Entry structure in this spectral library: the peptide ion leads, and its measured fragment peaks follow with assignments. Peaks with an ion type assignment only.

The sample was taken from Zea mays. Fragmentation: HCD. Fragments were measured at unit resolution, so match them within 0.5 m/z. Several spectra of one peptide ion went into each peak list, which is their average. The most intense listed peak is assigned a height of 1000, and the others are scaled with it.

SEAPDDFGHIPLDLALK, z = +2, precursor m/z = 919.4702
130.1 : 215 (y1-NH3)
147.1 : 363 (y1)
189.2 : 150 (a2)
217.1 : 438 (b2)
260.3 : 271 (y2)
288.2 : 164 (b3)
331.3 : 219 (y3)
444.4 : 298 (y4)
445.4 : 124 (y4 iso1)
559.5 : 125 (y5)
754.5 : 190 (b14²⁺)
769.6 : 1000 (y7)
770.6 : 399 (y7 iso1)
776.2 : 873 (y14²⁺)
811.5 : 245 (y15²⁺)
882.6 : 280 (y8)
883.6 : 137 (y8 iso1)
928.5 : 127 (a9)
956.5 : 316 (b9)
957.5 : 161 (b9 iso1)
1019.8 : 147 (y9)
1020.7 : 103 (y9 iso1)
1041.5 : 122 (a10)
1069.5 : 365 (b10)
1070.5 : 191 (b10 iso1)
1076.7 : 284 (y10)
1077.7 : 187 (y10 iso1)
1223.8 : 122 (y11)
Reliability: 0.99

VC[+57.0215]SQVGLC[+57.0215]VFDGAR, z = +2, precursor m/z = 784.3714
175.2 : 138 (y1)
232.1 : 92 (a2)
242.2 : 97 (b2-H2O)
260.1 : 310 (b2)
303.2 : 466 (y3)
347.2 : 84 (b3)
418.4 : 91 (y4)
447.3 : 76 (a4)
457.2 : 96 (b4-H2O)
475.3 : 147 (b4)
546.4 : 79 (a5)
565.4 : 148 (y5)
574.4 : 90 (b5)
664.4 : 105 (y6)
824.5 : 299 (y7)
825.6 : 127 (y7 iso1)
937.5 : 174 (y8)
994.6 : 1000 (y9)
995.6 : 403 (y9 iso1)
1093.6 : 394 (y10)
1094.7 : 142 (y10 iso1)
1308.8 : 362 (y12)
1309.7 : 166 (y12 iso1)
Reliability: 0.99